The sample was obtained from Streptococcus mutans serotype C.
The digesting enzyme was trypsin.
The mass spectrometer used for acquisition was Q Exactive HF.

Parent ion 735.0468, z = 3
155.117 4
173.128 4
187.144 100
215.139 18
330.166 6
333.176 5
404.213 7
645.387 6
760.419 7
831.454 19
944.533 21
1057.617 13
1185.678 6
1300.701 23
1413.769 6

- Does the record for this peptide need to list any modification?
  No modifications to list.

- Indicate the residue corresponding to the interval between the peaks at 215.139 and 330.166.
  The spacing comes out at 115.027. That corresponds to aspartate (D), residue mass 115.027.

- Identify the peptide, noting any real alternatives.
  TIDAGSNMLDQLLADLKAADK - 99%

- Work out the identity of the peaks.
  333.176 = y3, 404.213 = y4, 645.387 = y6, 760.419 = y7, 831.454 = y8, 944.533 = y9, 1057.617 = y10, 1185.678 = y11, 1300.701 = y12, 1413.769 = y13, 215.139 = b2, 330.166 = b3, 187.144 = a2

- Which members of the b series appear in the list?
  b2 and b3.

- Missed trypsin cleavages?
  1 altogether: after K17.

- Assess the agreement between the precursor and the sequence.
  Error in ppm: -0.7 (calculated m/z 735.0473).